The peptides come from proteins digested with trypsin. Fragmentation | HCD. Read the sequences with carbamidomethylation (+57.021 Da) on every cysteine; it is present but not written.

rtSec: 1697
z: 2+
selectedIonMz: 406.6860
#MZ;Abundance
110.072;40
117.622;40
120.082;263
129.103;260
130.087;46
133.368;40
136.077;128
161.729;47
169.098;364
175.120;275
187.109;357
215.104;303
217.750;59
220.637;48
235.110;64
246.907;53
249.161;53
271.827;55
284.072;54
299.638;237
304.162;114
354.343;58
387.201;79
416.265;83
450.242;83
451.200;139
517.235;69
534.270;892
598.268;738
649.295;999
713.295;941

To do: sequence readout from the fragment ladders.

The 2+ precursor ion, m/z 406.6860, has neutral mass 811.357 Da.

From the C-terminus, the y series, with water plus one proton (19.018) as its origin:
y1 175.120: +156.102 = R
y2 304.162: +129.042 = E
y3 451.200: +147.038 = M(+15.99)
y4 598.268: +147.068 = F
y5 713.295: +115.027 = D
Going from the last y ion to the whole peptide (MH+): 99.07 = V

The peptide matched here is VDFM[Oxidation]ER; its mass is calculated as 811.353 Da.

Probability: 0.99
Fragment matches:
175.120 y1+
304.162 y2+
451.200 y3+
598.268 y4+
299.638 y4++
713.295 y5+
215.104 b2+
387.201 y3-CH4SO+
534.270 y4-CH4SO+
649.295 y5-CH4SO+
187.109 a2+
120.082 imm(F)